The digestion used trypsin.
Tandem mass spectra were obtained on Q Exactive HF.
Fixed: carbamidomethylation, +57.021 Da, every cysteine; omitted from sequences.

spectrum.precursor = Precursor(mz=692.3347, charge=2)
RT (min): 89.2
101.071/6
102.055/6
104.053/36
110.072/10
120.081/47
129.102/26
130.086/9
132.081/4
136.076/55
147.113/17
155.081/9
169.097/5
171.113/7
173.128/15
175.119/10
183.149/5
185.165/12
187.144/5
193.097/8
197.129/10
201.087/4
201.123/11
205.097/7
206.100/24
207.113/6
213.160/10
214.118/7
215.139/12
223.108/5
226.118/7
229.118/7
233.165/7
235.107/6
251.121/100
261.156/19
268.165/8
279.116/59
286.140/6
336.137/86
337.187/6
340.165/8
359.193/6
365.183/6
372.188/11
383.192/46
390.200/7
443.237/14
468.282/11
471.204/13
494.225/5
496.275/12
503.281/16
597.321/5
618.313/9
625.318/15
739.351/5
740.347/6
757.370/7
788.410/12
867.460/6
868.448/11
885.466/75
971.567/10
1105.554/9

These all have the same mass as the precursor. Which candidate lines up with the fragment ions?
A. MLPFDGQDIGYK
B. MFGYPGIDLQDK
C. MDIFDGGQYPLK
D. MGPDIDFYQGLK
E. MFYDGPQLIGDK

B. Matched b and y ions per candidate: 1 for A, 10 for B, 1 for C, 1 for D and 3 for E.

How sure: 99%
Labelled peaks: 147.11 (y(1)+), 390.20 (y(3)+), 503.28 (y(4)+), 618.31 (y(5)+), 788.41 (y(7)+), 885.47 (y(8)+), 443.24 (y(8)++), 1105.55 (y(10)+), 279.12 (b(2)+), 336.14 (b(3)+), 129.10 (y(1)-H2O+), 130.09 (y(1)-NH3+), 372.19 (y(3)-H2O+), 867.46 (y(8)-H2O+), 868.45 (y(8)-NH3+), 251.12 (a(2)+), 155.08 (int PG), 171.11 (int GI), 201.12 (int ID-CO), 205.10 (int FG), 229.12 (int ID), 268.17 (int PGI), 286.14 (int GID), 383.19 (int PGID), 496.28 (int PGIDL), 101.07 (immonium Q), 104.05 (immonium M), 120.08 (immonium F), 136.08 (immonium Y)